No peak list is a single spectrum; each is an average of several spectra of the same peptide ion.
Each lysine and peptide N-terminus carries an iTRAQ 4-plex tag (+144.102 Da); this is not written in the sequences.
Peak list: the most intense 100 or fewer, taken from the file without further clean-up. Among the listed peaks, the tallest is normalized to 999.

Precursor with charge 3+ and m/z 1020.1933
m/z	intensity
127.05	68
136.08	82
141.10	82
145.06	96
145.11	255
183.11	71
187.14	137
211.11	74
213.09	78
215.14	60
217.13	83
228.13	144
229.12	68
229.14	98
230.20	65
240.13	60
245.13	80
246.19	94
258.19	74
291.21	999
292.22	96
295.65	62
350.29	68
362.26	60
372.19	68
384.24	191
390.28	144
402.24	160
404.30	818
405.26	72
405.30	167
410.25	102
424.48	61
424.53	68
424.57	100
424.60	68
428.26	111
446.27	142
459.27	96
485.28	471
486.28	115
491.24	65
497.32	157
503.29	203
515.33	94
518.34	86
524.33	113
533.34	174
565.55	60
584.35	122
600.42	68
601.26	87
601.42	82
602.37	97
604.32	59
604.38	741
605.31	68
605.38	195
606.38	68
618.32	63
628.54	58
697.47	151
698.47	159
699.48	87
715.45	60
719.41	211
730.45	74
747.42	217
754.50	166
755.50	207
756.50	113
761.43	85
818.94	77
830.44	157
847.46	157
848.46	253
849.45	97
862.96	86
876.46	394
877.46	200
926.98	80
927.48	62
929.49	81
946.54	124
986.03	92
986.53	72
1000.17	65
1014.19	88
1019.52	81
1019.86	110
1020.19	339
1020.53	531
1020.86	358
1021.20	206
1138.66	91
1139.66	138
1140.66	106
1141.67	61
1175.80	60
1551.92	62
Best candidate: ITSGPFEPDLYKSEMEVQDAELK [very high]
Mods: only the fixed ones; Chemical formula: C128[13C]9H216N29[15N]3O44S; Calculated mass: 3057.5582 Da; Intensity explained: 64%; Cleavages seen: 15 of 22
Peak identities: {"291.21": "y1", "404.30": "y2", "533.34": "y3", "604.38": "y4", "719.41": "y5", "847.46": "y6", "946.54": "y7", "986.03": "y14 2+", "258.19": "b1", "446.27": "b3", "503.29": "b4", "747.42": "b6", "876.46": "b7", "818.94": "b12 2+", "926.98": "b14 2+", "515.33": "y3-H2O", "830.44": "y6-NH3", "428.26": "b3-H2O", "485.28": "b4-H2O", "230.20": "a1", "848.46": "a7", "1014.19": "precursor-H2O 3+", "1020.19": "precursor 3+", "127.05": "int(SG-H2O)", "145.06": "int(SG)", "213.09": "int(PD)", "217.13": "int(PF-CO)", "228.13": "int(VQ)", "229.12": "int(DL)", "245.13": "int(PF)", "761.43": "int(PDLYK)", "136.08": "immonium Y", "145.11": "tag ion", "292.22": "y1 isotope", "405.30": "y2 isotope", "486.28": "b4-H2O isotope", "605.38": "y4 isotope", "606.38": "y4 2nd isotope", "849.45": "a7 isotope", "877.46": "b7 isotope", "927.48": "b14 2+ isotope", "986.53": "y14 2+ isotope", "1020.53": "precursor 3+ isotope", "1020.86": "precursor 3+ 2nd isotope", "1021.20": "precursor 3+ 3rd isotope"}

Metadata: Species of origin: Plasmodium falciparum. Fragmentation was done with HCD.